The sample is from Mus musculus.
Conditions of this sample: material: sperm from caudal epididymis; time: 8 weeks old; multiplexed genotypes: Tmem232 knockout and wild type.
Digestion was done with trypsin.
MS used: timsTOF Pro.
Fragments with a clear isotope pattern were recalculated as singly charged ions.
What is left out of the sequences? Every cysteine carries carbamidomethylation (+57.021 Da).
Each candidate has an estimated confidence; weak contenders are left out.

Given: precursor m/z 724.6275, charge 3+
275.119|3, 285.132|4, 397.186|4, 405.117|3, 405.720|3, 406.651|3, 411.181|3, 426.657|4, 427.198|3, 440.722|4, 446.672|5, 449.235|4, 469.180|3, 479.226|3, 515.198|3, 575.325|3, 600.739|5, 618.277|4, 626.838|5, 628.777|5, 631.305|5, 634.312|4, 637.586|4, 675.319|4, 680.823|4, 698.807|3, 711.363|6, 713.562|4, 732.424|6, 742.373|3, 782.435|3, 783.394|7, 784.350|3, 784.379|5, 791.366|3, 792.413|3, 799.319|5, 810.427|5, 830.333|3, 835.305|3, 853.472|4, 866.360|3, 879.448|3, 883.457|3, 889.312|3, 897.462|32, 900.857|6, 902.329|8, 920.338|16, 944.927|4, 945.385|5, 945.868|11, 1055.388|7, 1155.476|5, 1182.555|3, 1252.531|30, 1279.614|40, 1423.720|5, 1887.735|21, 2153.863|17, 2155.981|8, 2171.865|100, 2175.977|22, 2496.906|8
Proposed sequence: FHSDWCSPPNCDEIHDR (confidence 90%)
Mods: only the fixed ones; Formula: C91H126N28O31S2; Calculated monoisotopic mass: 2170.8585 Da; Mass error: +1.0 ppm; Share of listed intensity explained: 38%; Backbone bonds with an ion: 6 of 16; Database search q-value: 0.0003; Species: Mus musculus
Ion assignments: 427.198 [y3] | 784.350 [y6] | 1155.476 [y9] | 1252.531 [y10] | 900.857 [y14^2+] | 1887.735 [y15] | 285.132 [b2] | 920.338 [b7] | 469.180 [b4-H2O] | 902.329 [b7-H2O] | 2171.865 [precursor]